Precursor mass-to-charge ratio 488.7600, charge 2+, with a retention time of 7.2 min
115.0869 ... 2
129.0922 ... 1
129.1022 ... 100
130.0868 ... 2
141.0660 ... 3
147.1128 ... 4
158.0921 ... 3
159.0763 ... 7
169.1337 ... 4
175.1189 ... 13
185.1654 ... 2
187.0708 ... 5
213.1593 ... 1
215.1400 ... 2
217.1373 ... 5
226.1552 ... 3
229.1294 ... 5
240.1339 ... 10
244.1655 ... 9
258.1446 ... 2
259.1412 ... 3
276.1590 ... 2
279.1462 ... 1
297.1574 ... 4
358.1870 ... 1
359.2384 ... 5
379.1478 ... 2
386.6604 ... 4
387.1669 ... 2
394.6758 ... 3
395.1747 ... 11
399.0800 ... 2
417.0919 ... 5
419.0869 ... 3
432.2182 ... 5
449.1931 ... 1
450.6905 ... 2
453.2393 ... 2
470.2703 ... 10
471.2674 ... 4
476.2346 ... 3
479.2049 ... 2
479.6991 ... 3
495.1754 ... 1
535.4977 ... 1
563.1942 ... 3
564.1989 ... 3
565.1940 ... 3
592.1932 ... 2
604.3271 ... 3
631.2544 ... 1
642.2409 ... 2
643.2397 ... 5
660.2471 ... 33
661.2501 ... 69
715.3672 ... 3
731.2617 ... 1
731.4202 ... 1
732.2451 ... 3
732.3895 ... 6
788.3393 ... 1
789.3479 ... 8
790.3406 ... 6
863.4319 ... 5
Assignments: [(147.1128, "y1"), (276.1590, "y2"), (476.2346, "y4"), (604.3271, "y5"), (732.3895, "y6"), (863.4319, "y7"), (432.2182, "y7++"), (129.1022, "y1-H2O"), (130.0868, "y1-NH3"), (258.1446, "y2-H2O"), (715.3672, "y6-NH3"), (358.1870, "y6-NH3++"), (217.1373, "a2")]
Match: LMQKAEEK - 0.90
Modifications: none; Chemical formula: C41H73N11O14S; Monoisotopic mass: 975.5059 Da; Precursor error: -0.5 ppm; Intensity explained: 34%; Bond coverage: 6 of 7; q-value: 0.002; Species: Akkermansia muciniphila; Precursor neutral mass: 975.505 Da; Stretches of unproven order: A5-E6

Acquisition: The sample was prepared from Akkermansia muciniphila ATCC BAA-835. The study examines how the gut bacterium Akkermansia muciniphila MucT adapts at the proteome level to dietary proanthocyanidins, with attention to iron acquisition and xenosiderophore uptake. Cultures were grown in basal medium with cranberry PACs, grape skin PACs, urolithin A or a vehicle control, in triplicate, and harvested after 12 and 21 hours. Conditions of this sample: strain: MucT (ATCC BAA-835); material: cells; medium: basal medium; treatment: vehicle control; time: 21 h. The proteins had been digested by trypsin. Instrument and fragmentation method: Orbitrap Exploris 480, HCD.